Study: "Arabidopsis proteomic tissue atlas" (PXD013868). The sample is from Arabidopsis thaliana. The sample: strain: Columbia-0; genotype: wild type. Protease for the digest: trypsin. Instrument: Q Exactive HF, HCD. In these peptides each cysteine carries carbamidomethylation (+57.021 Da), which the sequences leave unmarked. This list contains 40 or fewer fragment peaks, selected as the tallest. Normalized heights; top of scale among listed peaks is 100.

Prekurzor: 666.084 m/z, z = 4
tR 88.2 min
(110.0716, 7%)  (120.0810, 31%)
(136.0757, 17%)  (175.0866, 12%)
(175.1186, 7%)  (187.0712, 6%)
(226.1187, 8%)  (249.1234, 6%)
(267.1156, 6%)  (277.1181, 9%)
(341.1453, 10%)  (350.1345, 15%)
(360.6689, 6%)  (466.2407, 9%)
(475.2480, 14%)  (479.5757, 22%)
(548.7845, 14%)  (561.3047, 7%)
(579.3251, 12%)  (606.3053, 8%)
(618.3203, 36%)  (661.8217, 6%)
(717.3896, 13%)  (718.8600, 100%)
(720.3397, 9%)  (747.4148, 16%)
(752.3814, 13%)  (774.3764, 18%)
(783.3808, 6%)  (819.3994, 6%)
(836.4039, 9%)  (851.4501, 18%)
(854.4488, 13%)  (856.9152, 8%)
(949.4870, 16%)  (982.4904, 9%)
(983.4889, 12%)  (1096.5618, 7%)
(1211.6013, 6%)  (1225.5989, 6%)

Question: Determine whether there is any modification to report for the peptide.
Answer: Yes, oxidation on W9.

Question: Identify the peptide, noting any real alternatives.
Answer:
1. IGIAHSPAW[+15.9949]FEPQDLEHVGGSIER - fairly high

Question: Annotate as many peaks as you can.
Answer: 175.1186 (y1), 561.3047 (y5), 618.3203 (y6), 717.3896 (y7), 854.4488 (y8), 983.4889 (y9), 1211.6013 (y11), 606.3053 (y11++), 718.8600 (y13++), 479.5757 (y13+++), 856.9152 (y15++), 579.3251 (b6), 747.4148 (b8), 949.4870 (b9), 475.2480 (b9++), 1096.5618 (b10), 548.7845 (b10++), 1225.5989 (b11), 466.2407 (b9-H2O++), 226.1187 (internal PQ), 249.1234 (internal FE-CO), 277.1181 (internal FE), 341.1453 (internal PQD), 110.0716 (imm(H)), 120.0810 (imm(F))

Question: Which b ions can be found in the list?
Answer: b6, b8, b9, b10 and b11.

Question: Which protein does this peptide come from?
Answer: Beta-D-glucopyranosyl abscisate beta-glucosidase (BGLU18, Q9SE50), residues 275 to 298; it is shared, with other genes numbering 2.